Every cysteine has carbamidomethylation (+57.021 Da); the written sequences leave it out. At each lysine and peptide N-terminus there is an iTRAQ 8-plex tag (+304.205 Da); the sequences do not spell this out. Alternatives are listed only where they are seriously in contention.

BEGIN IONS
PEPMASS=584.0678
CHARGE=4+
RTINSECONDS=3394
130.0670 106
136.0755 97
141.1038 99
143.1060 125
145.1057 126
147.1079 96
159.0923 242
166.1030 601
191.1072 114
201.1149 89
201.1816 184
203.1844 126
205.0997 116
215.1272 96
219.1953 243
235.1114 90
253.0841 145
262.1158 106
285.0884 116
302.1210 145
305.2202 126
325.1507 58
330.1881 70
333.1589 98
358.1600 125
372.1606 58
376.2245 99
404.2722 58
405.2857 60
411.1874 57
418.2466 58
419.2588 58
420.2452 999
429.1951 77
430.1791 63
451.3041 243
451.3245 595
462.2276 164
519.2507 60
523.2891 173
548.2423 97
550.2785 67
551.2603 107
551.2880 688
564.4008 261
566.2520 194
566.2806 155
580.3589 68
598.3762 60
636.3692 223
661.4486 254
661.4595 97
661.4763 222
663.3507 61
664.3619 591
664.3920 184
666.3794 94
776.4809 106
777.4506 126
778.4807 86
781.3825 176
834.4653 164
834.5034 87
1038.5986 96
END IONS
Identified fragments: 451.3245 -> y1; 564.4008 -> y2; 661.4595 -> y3; 776.4809 -> y4; 420.2452 -> b1; 551.2880 -> b2; 664.3619 -> b3; 777.4506 -> b4; 834.4653 -> b5; 523.2891 -> a2; 636.3692 -> a3; 205.0997 -> int. GF; 333.1589 -> int. GFGA; 159.0923 -> immonium W
Call: DMIIGFGAWDFDPLK, probability 99%
Calculated mass: 2332.2387 Da
Error: +1.5 ppm
Matched intensity: 42%
Bonds covered: 9 of 14
Residues whose order the peaks leave open: F6-F11

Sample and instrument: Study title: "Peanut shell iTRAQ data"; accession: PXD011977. Material from Arachis hypogaea was analysed. Conditions of this sample: run type: fraction series; material: shell; extract: high-pH reversed-phase peptide fraction; itraq channels: mixed treatment conditions. Digestion was done with trypsin. Instrument | TripleTOF 5600.